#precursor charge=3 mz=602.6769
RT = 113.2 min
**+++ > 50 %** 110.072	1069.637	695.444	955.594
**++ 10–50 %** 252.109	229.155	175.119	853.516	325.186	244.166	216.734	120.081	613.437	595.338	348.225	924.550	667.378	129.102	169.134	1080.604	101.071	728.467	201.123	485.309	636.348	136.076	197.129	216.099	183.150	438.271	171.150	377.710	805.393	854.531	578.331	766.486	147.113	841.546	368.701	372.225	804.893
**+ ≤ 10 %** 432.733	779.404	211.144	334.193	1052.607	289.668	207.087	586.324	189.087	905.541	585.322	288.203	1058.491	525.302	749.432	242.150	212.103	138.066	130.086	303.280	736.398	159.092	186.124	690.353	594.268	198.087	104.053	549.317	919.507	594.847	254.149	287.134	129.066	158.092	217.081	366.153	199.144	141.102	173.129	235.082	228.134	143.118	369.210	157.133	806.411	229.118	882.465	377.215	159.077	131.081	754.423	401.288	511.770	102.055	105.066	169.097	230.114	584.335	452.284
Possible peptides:
  PVQISAASQASAPILGAPK	almost certain, 99%
Modifications: none
Elemental formula: C80H136N22O25
Calculated mass: 1805.0047 Da
Precursor mass error: +2.3 ppm
Share of listed intensity explained: 31%
Backbone bonds with an ion: 14 of 18
Species: Homo sapiens
Precursor neutral mass: 1805.009 Da
Order not shown by the fragments: P1-V2, P13-I14, G16-A17
Peak assignments: 101.07 [imm. Q], 129.10 [y(1)-H2O], 130.09 [y(1)-NH3], 147.11 [y(1)], 169.13 [a(2)], 197.13 [b(2)], 212.10 [int(SAA-H2O)], 230.11 [int(SAA)], 242.15 [int(LGA)], 244.17 [y(2)], 287.13 [int(ASQ)], 325.19 [b(3)], 348.23 [y(7)++], 369.21 [int(SAPI)], 372.23 [y(4)], 438.27 [b(4)], 452.28 [int(PILGA)], 485.31 [y(5)], 525.30 [b(5)], 578.33 [b(6)-H2O], 667.38 [b(7)], 695.44 [y(7)], 736.40 [b(8)-H2O], 766.49 [y(8)], 853.52 [y(9)], 882.47 [b(9)], 924.55 [y(10)], 1052.61 [y(11)]

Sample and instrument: Taxonomy: Homo sapiens. Experimental condition: material: brain tissue; clinical group: control. enzyme=trypsin. Spectra were recorded on Q Exactive HF using HCD fragmentation.